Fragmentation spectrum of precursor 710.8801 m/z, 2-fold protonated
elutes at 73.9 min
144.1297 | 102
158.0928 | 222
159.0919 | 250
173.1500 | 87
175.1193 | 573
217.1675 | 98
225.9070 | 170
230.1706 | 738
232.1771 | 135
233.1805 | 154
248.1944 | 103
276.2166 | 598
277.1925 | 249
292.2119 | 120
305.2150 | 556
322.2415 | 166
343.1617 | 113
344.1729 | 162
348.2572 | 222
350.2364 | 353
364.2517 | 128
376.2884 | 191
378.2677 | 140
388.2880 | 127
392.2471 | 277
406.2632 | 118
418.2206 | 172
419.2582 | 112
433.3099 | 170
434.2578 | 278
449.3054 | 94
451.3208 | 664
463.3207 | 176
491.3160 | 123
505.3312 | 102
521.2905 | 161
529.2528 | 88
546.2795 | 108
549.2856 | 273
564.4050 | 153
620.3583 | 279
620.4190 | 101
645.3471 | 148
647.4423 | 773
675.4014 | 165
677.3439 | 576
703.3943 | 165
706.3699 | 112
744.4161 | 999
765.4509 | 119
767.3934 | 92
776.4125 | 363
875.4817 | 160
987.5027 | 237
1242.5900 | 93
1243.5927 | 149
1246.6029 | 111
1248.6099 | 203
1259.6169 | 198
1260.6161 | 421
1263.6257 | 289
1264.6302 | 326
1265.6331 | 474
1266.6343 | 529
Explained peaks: 158.09 y1-NH3; 159.09 Imm-W; 175.12 y1; 305.22 cleaved tag; 343.16 internal QDV; 344.17 y2-NH3; 406.26 a1; 418.22 y3; 434.26 b1; 529.25 y4-NH3; 546.28 y4; 645.35 y5; 677.34 b3; 744.42 y6; 776.41 b4; 875.48 b5; 987.50 y8
Putative peptide: [TMTpro]-EQDVVQGWR 99%
PTMs: a TMTpro tag on the N-terminus
Monoisotopic mass: 1419.7431 Da
Precursor error: +1.8 ppm
Intensity explained: 32%
Backbone bonds with an ion: 6 of 8
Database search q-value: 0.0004
Observed mass: 1419.746 Da
Stretches of unproven order: Q2-D3, G7-W8

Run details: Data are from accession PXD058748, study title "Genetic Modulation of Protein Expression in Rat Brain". Source organism: Rattus norvegicus. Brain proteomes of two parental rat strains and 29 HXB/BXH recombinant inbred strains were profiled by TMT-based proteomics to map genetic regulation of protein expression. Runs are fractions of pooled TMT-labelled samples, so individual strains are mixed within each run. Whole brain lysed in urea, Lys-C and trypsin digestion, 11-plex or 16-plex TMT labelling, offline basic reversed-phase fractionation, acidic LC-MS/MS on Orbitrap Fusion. Recorded for this sample: material: whole brain. Protein digestion was performed with trypsin. The instrument was Orbitrap Fusion, and the fragmentation method was HCD.